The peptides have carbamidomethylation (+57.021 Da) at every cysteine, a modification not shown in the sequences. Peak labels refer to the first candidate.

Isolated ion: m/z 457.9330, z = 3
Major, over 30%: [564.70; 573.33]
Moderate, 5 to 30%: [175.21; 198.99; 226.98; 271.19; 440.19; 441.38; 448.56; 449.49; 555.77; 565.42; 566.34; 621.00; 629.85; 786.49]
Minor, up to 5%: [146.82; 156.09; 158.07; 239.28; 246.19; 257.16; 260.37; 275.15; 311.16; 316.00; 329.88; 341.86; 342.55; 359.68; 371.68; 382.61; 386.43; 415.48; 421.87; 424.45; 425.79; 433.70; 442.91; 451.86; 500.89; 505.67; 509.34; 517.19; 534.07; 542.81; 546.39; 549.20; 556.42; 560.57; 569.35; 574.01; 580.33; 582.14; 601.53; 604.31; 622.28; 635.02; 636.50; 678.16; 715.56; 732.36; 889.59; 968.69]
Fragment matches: [(226.98, "b(2)"), (257.16, "y(2)-H2O"), (275.15, "y(2)"), (509.34, "y(8)++"), (549.20, "b(9)++"), (564.70, "y(9)-H2O++ or y(9)-NH3++"), (573.33, "y(9)++"), (629.85, "y(10)++")]
Proposed peptide: LIQKEENLEKK 99%
Mods: none | Calculated monoisotopic mass: 1370.7769 Da | Precursor error: +0.2 ppm | Bond coverage: 4 of 10 | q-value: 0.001 | Order not fixed by the main ion series: K4-E9

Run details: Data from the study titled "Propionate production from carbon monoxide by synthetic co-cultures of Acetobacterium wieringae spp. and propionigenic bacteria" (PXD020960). The study's record names Acetobacterium wieringae and Anaerotignum neopropionicum DSM 3847. The sample: strain: Acetobacterium wieringae strain JM + Anaerotignum neopropionicum DSM 3847; material: cell pellet; treatment: carbon monoxide with 20 mM acetate; medium: basal medium with 1 mM formate, 0.1 g/L yeast extract, 20 mM acetate, CO/N2/CO2 (50:30:20) headspace; time: day 4; extract: SDS lysate, in-gel trypsin digest; fraction: gel slice 1. Proteolysis: trypsin. MS instrument: LTQ Orbitrap | fragmentation: CID. Fragments were measured at unit resolution, so match them within 0.5 m/z.